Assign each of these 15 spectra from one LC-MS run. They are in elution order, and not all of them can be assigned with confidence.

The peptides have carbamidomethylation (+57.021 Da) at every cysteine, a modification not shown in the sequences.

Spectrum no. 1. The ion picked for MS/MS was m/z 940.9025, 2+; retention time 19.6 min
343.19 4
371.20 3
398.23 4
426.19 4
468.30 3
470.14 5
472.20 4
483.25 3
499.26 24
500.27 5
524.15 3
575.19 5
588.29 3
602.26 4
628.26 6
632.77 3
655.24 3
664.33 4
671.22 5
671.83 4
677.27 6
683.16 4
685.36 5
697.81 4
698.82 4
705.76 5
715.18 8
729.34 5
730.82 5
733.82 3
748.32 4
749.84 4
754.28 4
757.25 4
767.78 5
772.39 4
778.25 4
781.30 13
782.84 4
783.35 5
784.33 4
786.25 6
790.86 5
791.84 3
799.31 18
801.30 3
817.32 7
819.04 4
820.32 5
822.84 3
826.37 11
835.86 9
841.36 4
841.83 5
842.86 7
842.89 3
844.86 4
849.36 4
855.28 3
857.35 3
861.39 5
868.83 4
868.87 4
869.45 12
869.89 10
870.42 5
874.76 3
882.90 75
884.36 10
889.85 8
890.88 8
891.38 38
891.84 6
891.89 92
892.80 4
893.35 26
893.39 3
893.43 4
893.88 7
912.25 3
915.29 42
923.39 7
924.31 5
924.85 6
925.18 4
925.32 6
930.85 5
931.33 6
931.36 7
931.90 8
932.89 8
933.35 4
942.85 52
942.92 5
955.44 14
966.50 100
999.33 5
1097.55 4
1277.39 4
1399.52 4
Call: LSSTS(ph)DDEPPSSVSHGAK
Match probability: 80%
Lower-ranked matches: LSS(ph)TSDDEPPSSVSHGAK [10%]
Localization is not certain.
Marked peaks (first sequence): 966.50 y10 | 891.89 p-H3PO4²⁺ | 915.29 b8 | 499.26 y5 | 869.45 y9 | 884.36 y17²⁺ | 931.90 p-H2O²⁺ | 817.32 b8-H3PO4 | 786.25 b7 | 685.36 y7 | 783.35 b16-H3PO4²⁺ | 671.22 b6 | 772.39 y8 | 697.81 y14-H3PO4²⁺ | 371.20 b4-H2O

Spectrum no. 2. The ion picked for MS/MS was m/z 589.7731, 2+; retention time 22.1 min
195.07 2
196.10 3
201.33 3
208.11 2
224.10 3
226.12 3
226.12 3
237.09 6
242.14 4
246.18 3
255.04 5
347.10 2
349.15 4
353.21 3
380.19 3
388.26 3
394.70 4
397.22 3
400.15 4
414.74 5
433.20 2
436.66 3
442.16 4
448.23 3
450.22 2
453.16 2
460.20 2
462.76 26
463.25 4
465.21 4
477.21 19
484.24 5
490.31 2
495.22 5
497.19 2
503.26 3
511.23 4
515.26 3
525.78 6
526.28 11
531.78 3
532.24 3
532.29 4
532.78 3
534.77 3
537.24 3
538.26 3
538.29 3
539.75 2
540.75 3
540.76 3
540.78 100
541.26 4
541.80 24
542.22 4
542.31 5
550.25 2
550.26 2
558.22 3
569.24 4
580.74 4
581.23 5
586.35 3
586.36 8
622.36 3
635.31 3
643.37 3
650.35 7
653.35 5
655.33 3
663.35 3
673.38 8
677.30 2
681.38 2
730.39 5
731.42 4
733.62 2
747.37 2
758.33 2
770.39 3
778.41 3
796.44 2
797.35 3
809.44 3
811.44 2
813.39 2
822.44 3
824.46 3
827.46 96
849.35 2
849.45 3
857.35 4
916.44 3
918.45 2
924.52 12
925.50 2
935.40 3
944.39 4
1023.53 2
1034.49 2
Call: SS(ph)PPGSPTLQK
Match probability: 55%
Lower-ranked matches: S(ph)SPPGSPTLQK [35%]
Localization is not certain.
Marked peaks (first sequence): 540.78 p-H3PO4²⁺ | 827.46 y8 | 462.76 y9²⁺ | 924.52 y9 | 673.38 y6 | 586.36 y5 | 255.04 b2 | 495.22 b6-H3PO4 | 388.26 y3 | 809.44 y8-H2O

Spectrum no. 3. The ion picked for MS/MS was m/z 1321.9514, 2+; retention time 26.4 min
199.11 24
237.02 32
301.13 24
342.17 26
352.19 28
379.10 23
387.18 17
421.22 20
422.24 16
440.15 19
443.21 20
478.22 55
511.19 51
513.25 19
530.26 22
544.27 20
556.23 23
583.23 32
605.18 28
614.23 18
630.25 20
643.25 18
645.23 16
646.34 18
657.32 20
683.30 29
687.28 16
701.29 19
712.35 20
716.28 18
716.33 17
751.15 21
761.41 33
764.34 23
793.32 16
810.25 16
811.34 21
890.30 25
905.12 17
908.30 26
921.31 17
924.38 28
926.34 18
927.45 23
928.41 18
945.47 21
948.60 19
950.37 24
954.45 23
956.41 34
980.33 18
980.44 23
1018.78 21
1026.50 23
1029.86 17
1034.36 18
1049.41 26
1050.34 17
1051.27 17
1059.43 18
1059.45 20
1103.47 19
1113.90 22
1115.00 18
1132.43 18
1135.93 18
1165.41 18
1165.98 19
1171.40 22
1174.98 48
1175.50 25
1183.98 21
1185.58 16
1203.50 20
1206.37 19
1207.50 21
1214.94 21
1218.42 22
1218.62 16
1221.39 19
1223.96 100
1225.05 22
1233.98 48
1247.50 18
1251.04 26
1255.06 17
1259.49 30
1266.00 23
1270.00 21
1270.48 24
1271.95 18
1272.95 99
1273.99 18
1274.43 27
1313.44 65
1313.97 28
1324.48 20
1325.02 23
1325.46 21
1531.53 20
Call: S(ph)KFDSDEEEEDTENVEAAS(ph)S(ph)GK
Match probability: 65%
Lower-ranked matches: SKFDS(ph)DEEEEDTENVEAAS(ph)S(ph)GK [10%]; SKFDSDEEEEDT(ph)ENVEAAS(ph)S(ph)GK [10%]
Localization is not certain.
Marked peaks (first sequence): 1272.95 p-H3PO4²⁺ | 1313.44 p-NH3²⁺ | 511.19 y5-H3PO4 | 924.38 y9-H3PO4 | 1049.41 b9-H3PO4 | 908.30 y8 | 890.30 y8-H2O | 1171.40 b20-H3PO4²⁺ | 440.15 y4-H3PO4 | 1165.41 y20-H2O²⁺ | 1034.36 y18-H2O²⁺ | 645.23 b5

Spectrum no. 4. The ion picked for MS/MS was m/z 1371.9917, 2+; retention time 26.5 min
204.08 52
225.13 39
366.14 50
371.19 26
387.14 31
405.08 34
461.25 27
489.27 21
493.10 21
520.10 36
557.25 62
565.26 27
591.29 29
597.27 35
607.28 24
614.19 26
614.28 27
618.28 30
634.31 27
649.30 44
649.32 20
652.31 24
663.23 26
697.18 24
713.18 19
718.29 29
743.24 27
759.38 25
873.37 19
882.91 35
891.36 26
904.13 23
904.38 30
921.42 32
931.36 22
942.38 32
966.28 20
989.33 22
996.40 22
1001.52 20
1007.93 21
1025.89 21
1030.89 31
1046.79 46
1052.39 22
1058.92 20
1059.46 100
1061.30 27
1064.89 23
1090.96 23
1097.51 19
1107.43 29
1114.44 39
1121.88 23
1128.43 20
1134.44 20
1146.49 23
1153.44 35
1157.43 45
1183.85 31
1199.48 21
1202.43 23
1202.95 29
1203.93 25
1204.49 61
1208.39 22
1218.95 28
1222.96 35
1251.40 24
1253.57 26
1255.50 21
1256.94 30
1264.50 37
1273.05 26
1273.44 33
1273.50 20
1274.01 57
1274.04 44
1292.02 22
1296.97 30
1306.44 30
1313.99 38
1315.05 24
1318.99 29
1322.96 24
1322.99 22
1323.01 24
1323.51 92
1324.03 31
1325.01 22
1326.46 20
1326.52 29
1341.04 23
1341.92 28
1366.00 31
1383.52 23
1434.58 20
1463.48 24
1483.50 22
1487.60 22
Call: LQEEGGGSDEEETGS(ph)PS(ph)EDGMQSAR isolated at M+1
Match probability: 45%
Lower-ranked matches: LQEEGGGSDEEET(ph)GSPS(ph)EDGMQSAR isolated at M+1 [40%]
Localization is not certain.
Marked peaks (first sequence): 1059.46 y10-H3PO4 | 557.25 b5 | 1157.43 y10 | 649.30 y6 | 225.13 b2-NH3 | 1114.44 b11-NH3 | 1306.44 y11-H2O | 461.25 y4 | 614.28 b6 | 371.19 b3 | 1121.88 y21²⁺ | 1487.60 b15-H3PO4 | 873.37 b9

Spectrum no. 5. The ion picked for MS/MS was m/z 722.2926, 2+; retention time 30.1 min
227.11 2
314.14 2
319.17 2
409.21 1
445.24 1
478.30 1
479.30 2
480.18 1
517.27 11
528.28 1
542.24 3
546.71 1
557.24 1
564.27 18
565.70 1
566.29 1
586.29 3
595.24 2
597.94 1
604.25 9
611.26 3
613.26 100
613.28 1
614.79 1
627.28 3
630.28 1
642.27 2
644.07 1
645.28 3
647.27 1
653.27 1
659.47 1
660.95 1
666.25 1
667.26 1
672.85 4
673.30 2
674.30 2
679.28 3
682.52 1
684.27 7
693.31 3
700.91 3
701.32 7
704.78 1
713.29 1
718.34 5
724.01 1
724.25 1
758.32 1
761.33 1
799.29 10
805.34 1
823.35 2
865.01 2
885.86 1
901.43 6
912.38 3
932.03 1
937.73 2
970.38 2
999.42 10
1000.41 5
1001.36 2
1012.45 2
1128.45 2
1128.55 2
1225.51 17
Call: SMPESLDS(ph)PTSGR
Match probability: 99%
Error: -2.9 ppm
Explained intensity: 74%
Marked peaks: 613.26 y11²⁺ | 564.27 y11-H3PO4²⁺ | 1225.51 y11 | 517.27 y5 | 999.42 y9 | 799.29 y7 | 604.25 y11-H2O²⁺ | 701.32 y7-H3PO4 | 684.27 y6 | 901.43 y9-H3PO4 | 542.24 int. PESLD | 627.28 b6-H2O | 912.38 y8 | 586.29 y6-H3PO4 | 645.28 b6 | 319.17 y3 | 314.14 int. PES | 1128.45 y10 | 673.30 p-H3PO4²⁺ | 667.26 y6-NH3 | 666.25 y6-H2O | 713.29 p-H2O²⁺

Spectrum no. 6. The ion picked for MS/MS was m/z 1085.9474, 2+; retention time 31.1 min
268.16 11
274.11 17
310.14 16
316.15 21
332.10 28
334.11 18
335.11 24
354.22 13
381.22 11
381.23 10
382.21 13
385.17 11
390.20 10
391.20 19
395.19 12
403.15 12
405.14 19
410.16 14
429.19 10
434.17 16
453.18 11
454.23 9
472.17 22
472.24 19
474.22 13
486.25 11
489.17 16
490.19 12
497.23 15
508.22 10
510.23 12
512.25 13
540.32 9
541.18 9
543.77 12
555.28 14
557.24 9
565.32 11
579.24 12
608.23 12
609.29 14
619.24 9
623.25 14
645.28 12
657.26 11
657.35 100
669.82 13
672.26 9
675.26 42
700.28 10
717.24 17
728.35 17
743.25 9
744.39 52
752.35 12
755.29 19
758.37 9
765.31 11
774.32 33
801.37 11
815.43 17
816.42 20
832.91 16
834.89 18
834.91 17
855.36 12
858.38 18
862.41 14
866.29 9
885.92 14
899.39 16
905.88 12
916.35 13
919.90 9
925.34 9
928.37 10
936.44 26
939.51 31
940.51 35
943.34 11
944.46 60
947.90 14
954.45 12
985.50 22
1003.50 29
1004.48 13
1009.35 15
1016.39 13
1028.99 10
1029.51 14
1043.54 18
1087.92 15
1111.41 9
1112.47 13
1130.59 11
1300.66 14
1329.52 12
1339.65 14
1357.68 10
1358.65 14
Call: SDMAAGS(ph)DPESVEASPAVNEK
Match probability: 90%
Lower-ranked matches: SDMAAGSDPES(ph)VEASPAVNEK [10%]
Localization is not certain.
Error: +1.3 ppm
Explained intensity: 26%
Peptide ends: one end was not made by the enzyme
Marked peaks (first sequence): 657.35 y6 | 944.46 y9 | 744.39 y7 | 316.15 int. ESV | 405.14 b4 | 472.24 y4-NH3 | 1043.54 y10 | 334.11 b3 | 834.89 y17-H3PO4²⁺ | 815.43 y8 | 717.24 b8-H3PO4 | 1339.65 y13-NH3 | 669.82 y13-H2O²⁺ | 1329.52 b14-H3PO4 | 943.34 b10-H3PO4 | 1130.59 y11 | 390.20 y3

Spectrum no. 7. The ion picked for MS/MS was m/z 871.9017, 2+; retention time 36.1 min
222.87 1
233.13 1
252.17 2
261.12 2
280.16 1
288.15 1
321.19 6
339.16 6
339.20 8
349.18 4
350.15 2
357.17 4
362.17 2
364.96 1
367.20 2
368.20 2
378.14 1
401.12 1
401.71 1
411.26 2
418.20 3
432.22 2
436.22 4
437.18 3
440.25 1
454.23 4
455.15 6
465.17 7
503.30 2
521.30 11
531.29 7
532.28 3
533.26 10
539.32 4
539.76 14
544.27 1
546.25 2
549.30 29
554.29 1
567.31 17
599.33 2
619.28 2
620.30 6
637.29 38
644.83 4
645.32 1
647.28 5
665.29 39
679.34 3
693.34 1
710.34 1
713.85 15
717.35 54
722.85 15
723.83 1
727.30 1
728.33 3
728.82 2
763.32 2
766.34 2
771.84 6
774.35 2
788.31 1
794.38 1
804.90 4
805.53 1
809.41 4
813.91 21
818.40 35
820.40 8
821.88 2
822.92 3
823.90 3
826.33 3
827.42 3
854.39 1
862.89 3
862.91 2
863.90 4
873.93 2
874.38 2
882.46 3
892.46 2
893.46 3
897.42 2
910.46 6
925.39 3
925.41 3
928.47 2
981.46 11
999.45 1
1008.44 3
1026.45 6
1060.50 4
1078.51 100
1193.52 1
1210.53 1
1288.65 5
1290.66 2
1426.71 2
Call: TVSS(ph)PIPYTPSPSSSR
Match probability: 99%
Error: -2.0 ppm
Explained intensity: 66%
Marked peaks: 1078.51 y10 | 717.35 y7 | 665.29 b6 | 637.29 a6 | 818.40 y8 | 567.31 b6-H3PO4 | 722.85 y14-H3PO4²⁺ | 539.76 y10²⁺ | 981.46 y9 | 533.26 y5 | 465.17 int. SS(ph)PI | 771.84 y14²⁺ | 455.15 b4 | 620.30 y6 | 1026.45 b9 | 1288.65 y12 | 647.28 b6-H2O | 436.22 y4 | 357.17 b4-H3PO4 | 1060.50 y10-H2O | 454.23 b5-H3PO4 | 644.83 y12²⁺ | 349.18 y3 | 679.34 y13-H3PO4²⁺ | 827.42 b8-H3PO4 | 418.20 y4-H2O | 822.92 p-H3PO4²⁺ | 862.89 p-H2O²⁺ | 1008.44 b9-H2O | 728.33 y13²⁺ | 925.41 b8 | 546.25 int. PYTPS | 763.32 y14-NH3²⁺ | 261.12 int. PY | 928.47 b9-H3PO4 | 288.15 b3 | 378.14 int. S(ph)PI | 1210.53 b11

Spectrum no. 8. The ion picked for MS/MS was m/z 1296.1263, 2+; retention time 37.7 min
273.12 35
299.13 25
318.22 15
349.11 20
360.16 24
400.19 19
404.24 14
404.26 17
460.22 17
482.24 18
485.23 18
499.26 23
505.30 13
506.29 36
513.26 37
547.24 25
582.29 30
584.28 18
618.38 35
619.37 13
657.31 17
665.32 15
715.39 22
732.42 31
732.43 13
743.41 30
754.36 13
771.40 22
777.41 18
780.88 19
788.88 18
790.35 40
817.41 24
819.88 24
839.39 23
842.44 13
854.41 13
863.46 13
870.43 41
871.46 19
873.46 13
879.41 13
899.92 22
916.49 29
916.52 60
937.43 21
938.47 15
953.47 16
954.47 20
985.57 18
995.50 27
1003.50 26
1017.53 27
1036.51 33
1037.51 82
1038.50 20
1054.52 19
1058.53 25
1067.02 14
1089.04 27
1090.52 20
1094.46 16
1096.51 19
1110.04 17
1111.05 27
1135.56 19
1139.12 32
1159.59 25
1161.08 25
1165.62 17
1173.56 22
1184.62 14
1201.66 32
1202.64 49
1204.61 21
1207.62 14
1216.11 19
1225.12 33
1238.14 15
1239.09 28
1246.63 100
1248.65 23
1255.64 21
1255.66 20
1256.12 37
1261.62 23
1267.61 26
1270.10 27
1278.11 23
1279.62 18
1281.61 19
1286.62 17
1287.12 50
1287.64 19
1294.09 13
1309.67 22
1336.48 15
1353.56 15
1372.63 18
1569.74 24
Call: NTGVSPASRPSPGTPTS(ph)PSNLTSGLK isolated at M+1
Match probability: 50%
Lower-ranked matches: NTGVSPASRPSPGT(ph)PTSPSNLTSGLK isolated at M+1 [25%]
Localization is not certain.
Marked peaks (first sequence): 1246.63 p-H3PO4²⁺ | 1037.51 b11-NH3 | 916.52 y9 | 1287.12 p-NH3²⁺ | 870.43 b9 | 506.29 y5 isotope | 618.38 y6 | 273.12 b3 | 1036.51 b11-H2O | 1139.12 y24-H3PO4²⁺ | 732.42 y7 | 1017.53 y21-H3PO4²⁺ | 299.13 int. PSN | 1159.59 y23²⁺ | 715.39 y7-NH3 | 1309.67 b14 | 1281.61 y12 | 1054.52 b11 | 788.88 b17-H3PO4²⁺ | 1286.62 p-H2O²⁺ | 1110.04 y22²⁺ | 505.30 y5

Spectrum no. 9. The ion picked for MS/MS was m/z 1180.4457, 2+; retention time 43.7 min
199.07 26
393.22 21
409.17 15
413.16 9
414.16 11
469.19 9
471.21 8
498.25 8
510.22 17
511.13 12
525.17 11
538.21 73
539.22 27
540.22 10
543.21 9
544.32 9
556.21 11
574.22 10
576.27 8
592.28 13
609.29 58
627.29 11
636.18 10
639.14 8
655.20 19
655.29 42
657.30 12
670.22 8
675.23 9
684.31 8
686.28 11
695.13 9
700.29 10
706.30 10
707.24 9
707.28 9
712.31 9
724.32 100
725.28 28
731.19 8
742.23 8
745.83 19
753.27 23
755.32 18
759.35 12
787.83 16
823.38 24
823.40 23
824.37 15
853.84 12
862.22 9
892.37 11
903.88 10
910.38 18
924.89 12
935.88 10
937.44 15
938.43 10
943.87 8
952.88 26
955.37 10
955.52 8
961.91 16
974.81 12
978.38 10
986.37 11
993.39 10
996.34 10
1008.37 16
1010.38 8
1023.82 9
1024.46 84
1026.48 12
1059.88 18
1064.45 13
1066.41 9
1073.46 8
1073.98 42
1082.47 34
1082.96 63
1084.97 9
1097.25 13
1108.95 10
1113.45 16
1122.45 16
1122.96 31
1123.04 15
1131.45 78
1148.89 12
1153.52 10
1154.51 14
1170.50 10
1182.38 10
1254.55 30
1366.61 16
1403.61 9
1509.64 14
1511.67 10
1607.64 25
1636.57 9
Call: ELN(deam)S(ph)EVGS(ph)ETESNVDSEFAR
Match probability: 90%
Error: -0.4 ppm
Explained intensity: 39%
Marked peaks: 724.32 y6 | 1024.46 y9 | 1131.45 p-H3PO4²⁺ | 609.29 y5 | 655.29 b6-H3PO4 | 1254.55 y11 | 725.28 a6 | 952.88 y17-H3PO4²⁺ | 1607.64 y14 | 823.40 y7 | 753.27 b6 | 393.22 y3 | 755.32 y14-H3PO4²⁺ | 1008.37 b9-H3PO4 | 937.44 y8 | 1509.64 y14-H3PO4 | 592.28 y5-NH3 | 853.84 y15²⁺ | 525.17 b4 | 636.18 b5-H2O | 706.30 y6-H2O | 1153.52 y10 | 1636.57 b14 | 712.31 b7-H3PO4 | 1010.38 y18-H3PO4²⁺

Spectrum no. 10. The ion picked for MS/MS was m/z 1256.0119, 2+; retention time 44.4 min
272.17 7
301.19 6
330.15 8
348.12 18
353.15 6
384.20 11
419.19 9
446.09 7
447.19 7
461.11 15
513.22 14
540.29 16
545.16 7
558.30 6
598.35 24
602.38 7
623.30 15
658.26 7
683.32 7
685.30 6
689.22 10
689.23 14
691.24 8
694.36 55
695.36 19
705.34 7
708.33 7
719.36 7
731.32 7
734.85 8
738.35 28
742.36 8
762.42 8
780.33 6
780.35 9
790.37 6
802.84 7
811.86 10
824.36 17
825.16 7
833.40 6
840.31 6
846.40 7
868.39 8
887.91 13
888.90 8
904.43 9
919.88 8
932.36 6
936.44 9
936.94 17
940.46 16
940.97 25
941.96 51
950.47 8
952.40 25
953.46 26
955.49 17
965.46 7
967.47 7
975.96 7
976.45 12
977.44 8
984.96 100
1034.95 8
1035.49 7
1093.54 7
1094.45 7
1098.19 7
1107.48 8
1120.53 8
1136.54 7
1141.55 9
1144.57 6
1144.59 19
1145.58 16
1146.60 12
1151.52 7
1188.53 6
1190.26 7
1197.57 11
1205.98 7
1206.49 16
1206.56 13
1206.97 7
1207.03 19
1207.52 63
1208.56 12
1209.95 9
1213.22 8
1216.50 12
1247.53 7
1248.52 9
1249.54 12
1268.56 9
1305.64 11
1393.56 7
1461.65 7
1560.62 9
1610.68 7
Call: PGLDYGGYEPMDSGGGPS(ph)PGPGGGPR
Match probability: 55%
Lower-ranked matches: PGLDYGGYEPMDS(ph)GGGPSPGPGGGPR [5%]
Localization is not certain.
Marked peaks (first sequence): 694.36 y8 | 952.40 b9 | 1207.03 p-H3PO4²⁺ | 540.29 y6 | 1216.50 y14 | 272.17 y2 | 1461.65 y17-H3PO4 | 731.32 y17-H3PO4²⁺

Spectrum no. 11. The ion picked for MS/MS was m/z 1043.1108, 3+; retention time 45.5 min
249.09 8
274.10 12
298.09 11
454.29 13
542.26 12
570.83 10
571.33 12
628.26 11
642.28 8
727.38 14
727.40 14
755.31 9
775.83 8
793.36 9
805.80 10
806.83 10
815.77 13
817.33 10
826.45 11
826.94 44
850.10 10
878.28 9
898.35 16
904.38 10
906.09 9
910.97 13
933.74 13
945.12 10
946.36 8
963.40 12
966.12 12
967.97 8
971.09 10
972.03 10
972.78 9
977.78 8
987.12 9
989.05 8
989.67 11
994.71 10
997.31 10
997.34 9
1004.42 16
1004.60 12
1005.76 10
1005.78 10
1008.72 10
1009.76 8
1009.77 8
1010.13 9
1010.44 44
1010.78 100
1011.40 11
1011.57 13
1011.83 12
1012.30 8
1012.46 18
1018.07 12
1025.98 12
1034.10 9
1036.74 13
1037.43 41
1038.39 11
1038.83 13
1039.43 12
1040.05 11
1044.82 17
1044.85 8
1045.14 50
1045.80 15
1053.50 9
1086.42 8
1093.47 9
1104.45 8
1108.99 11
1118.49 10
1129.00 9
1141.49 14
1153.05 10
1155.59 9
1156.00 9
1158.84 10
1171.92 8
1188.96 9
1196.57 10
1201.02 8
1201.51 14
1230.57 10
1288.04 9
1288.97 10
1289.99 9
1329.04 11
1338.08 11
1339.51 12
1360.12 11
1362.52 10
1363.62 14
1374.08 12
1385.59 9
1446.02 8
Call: unknown

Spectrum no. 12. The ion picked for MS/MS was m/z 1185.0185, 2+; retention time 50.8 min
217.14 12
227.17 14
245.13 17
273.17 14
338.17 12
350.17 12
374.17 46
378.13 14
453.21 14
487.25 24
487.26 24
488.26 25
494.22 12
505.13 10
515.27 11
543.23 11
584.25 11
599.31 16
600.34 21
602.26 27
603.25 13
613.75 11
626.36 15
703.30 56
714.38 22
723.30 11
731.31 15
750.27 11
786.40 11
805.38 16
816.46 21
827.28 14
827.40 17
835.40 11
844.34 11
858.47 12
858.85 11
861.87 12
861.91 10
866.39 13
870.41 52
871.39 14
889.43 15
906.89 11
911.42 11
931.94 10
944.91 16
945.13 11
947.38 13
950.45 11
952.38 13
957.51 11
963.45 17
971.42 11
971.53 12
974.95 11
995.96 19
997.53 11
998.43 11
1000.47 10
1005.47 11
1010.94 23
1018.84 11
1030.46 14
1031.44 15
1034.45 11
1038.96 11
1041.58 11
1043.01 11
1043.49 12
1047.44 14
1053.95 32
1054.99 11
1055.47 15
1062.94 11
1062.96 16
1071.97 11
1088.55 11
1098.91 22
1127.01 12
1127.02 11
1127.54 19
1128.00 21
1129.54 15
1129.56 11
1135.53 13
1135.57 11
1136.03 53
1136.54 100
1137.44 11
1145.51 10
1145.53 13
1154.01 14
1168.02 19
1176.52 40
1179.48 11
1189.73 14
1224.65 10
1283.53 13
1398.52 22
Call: LMELLNEKS(ph)PSSQETHDSPF
Match probability: 90%
Lower-ranked matches: LMELLNEKSPS(ph)SQETHDSPF [5%]
Localization is not certain.
Error: -2.9 ppm
Explained intensity: 34%
Peptide ends: one end was not made by the enzyme
Marked peaks (first sequence): 1136.54 p-H3PO4²⁺ isotope | 703.30 y6 | 1136.03 p-H3PO4²⁺ | 374.17 b3 | 1176.52 p-NH3²⁺ | 1053.95 b18²⁺ | 602.26 y5 | 487.26 b4 | 1398.52 y12 | 714.38 b6 | 600.34 b5 | 245.13 b2 | 1062.96 y18²⁺ | 1047.44 y9 | 217.14 a2 | 350.17 y3 | 971.53 b8 | 998.43 y17²⁺ | 835.40 b15-H3PO4²⁺ | 584.25 y5-H2O | 1224.65 b11-H3PO4

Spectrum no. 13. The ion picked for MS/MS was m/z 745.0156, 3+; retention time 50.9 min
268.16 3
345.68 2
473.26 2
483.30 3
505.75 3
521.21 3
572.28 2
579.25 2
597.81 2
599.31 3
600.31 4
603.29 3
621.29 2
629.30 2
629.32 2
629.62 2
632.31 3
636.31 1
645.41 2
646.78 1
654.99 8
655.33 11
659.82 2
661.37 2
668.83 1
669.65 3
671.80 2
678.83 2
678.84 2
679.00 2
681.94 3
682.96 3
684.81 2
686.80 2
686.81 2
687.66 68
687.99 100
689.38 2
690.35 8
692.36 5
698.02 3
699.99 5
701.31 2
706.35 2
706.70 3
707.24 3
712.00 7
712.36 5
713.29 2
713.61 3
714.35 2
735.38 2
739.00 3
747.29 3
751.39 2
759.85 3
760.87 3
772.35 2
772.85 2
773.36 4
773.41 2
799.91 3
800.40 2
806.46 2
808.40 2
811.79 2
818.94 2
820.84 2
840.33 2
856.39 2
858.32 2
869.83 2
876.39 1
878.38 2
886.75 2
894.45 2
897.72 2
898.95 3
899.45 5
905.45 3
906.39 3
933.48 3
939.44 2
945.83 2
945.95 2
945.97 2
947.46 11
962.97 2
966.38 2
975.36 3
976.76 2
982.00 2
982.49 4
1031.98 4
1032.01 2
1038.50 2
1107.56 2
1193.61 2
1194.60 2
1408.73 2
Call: TAPS(ph)PTSRPPWAVDPAFAER
Match probability: 35%
Marked peaks: 687.99 y18³⁺ isotope | 687.66 y18³⁺ | 690.35 y6 | 712.36 p-H3PO4³⁺ | 899.45 y16²⁺ isotope | 982.49 y18-H3PO4²⁺ isotope | 773.36 b14²⁺ 2nd isotope | 933.48 y17-H3PO4²⁺ | 799.91 y14²⁺ | 898.95 y16²⁺ | 982.00 y18-H3PO4²⁺ | 572.28 y10-H2O²⁺ | 856.39 b16²⁺ | 772.85 b14²⁺ isotope | 621.29 y11-NH3²⁺ | 345.68 y6²⁺ | 878.38 b8 | 772.35 b14²⁺

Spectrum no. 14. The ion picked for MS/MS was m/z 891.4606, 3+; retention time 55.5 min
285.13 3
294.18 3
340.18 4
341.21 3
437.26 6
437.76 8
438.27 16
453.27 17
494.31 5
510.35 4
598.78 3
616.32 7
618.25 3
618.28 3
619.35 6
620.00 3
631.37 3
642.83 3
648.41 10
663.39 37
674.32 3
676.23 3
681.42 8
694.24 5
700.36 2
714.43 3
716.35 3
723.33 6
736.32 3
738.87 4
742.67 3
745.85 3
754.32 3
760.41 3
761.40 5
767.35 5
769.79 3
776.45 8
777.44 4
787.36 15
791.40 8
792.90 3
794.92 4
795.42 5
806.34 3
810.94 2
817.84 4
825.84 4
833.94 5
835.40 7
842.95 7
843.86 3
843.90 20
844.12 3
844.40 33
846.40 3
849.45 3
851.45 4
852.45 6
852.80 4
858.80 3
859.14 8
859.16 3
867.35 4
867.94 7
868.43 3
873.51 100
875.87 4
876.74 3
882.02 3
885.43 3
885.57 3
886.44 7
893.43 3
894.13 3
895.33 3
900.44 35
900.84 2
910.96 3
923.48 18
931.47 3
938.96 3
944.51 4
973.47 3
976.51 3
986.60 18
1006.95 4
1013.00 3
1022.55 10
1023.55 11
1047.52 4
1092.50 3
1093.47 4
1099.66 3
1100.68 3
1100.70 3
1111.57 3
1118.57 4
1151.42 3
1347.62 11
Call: KGIPLATGDTS(ph)PEPELLPGAPLPPPK
Match probability: 80%
Lower-ranked matches: KGIPLATGDT(ph)SPEPELLPGAPLPPPK [10%]
Localization is not certain.
Marked peaks (first sequence): 873.51 y9 | 663.39 y13²⁺ | 900.44 b17²⁺ | 844.40 b16²⁺ isotope | 843.90 b16²⁺ | 986.60 y10 | 453.27 int. PELL | 438.27 y4 | 787.36 b15²⁺ | 1023.55 b11-H3PO4 | 1347.62 b13 | 648.41 y6 | 681.42 b7 | 776.45 y8 | 859.14 p-H3PO4³⁺ isotope | 835.40 b16-NH3²⁺ | 437.26 y9²⁺ | 795.42 b16-H3PO4²⁺ isotope | 851.45 b17-H3PO4²⁺ | 794.92 b16-H3PO4²⁺ | 631.37 y6-NH3 | 341.21 y3 | 858.80 p-H3PO4³⁺ | 1013.00 b20²⁺ | 810.94 y16-H3PO4²⁺

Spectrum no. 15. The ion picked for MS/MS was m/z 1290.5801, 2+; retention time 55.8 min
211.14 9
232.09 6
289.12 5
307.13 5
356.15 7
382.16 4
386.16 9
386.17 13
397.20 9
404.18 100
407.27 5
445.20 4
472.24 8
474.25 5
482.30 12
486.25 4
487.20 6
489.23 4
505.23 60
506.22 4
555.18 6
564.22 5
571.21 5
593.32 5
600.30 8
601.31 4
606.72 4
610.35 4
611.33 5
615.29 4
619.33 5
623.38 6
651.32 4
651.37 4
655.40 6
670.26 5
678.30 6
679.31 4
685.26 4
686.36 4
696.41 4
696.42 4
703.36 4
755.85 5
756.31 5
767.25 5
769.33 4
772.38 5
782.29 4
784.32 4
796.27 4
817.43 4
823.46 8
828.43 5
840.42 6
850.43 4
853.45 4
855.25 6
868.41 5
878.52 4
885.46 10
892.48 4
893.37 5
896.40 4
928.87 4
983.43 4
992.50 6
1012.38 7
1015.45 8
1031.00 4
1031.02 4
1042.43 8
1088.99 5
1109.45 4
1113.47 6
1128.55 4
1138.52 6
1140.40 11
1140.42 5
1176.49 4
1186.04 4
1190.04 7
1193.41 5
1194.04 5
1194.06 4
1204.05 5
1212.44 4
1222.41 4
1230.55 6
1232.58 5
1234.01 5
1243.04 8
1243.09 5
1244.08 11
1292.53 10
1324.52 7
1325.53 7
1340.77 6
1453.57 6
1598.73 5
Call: KLDDQS(ph)EDEALELEGPLITPGSGS
Match probability: 90%
Error: -2.8 ppm
Explained intensity: 39%
Peptide ends: one end was not made by the enzyme
Marked peaks: 404.18 y5 | 505.23 y6 | 1140.40 b9 | 885.46 y10 | 386.16 y5-H2O | 397.20 int. LEGP | 472.24 b4 | 1042.43 b9-H3PO4 | 600.30 b5 | 1324.52 b11 | 1325.53 b11 isotope | 678.30 b12-H3PO4²⁺ | 1113.47 b10-H3PO4 | 1453.57 b12 | 289.12 y4-H2O | 1193.41 b10-H2O | 307.13 y4 | 1088.99 b19²⁺

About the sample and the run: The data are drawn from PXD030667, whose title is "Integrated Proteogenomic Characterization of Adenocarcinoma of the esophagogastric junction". The biological material was derived from Homo sapiens. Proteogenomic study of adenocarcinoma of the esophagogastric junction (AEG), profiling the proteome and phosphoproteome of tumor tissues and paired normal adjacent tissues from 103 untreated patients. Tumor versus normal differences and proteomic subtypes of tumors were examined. The protein sample was treated with trypsin for digestion. These spectra were measured on autoflex.